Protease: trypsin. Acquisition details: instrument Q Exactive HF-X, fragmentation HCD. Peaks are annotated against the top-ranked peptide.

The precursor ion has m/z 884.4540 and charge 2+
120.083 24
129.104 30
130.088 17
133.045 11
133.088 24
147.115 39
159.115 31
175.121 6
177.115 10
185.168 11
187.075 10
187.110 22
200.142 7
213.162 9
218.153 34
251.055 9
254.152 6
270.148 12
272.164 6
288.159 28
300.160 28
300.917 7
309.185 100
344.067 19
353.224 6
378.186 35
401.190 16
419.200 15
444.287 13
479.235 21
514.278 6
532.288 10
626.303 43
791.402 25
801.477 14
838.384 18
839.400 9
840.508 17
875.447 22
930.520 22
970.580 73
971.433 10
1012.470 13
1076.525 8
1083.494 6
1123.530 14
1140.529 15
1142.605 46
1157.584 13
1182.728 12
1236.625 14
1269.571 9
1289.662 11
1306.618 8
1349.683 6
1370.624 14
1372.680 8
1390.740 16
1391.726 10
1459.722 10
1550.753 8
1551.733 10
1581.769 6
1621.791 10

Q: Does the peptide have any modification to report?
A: Yes. Reportable: carbamidomethylation on C13.

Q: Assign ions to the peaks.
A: y1 +K 147.115, y2 +A 218.153, y3 +C(cam) 378.186, y4 +T 479.235, y5 +F 626.303, y7 +PD 838.384, y9 +RE 1123.530, y10 +I 1236.625, y13++ +TMI 791.402, b2 +SV 187.110, b3 +T 288.159, b4 +M 419.200, b5 +I 532.288, b7 +IR 801.477, b8 +E 930.520, b10 +PD 1142.605, b11 +F 1289.662, b12 +T 1390.740, b13 +C(cam) 1550.753, b14 +A 1621.791, y1-H2O 129.104, y1-NH3 130.088, y2-H2O 200.142, b3-H2O 270.148, b4-H2O 401.190, b5-H2O 514.278, a2 159.115, precursor-H2O++ 875.447, Imm-F 120.083, Imm-C(cam) 133.045

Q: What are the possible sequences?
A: SVTMIIREPDFTC(cam)AK
Probability correct: 99%

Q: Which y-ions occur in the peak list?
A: y1, y2, y3, y4, y5, y7, y9, y10 and y13.

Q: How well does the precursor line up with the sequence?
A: Using the theoretical m/z of 884.4420, one obtains an error of +13.5 ppm.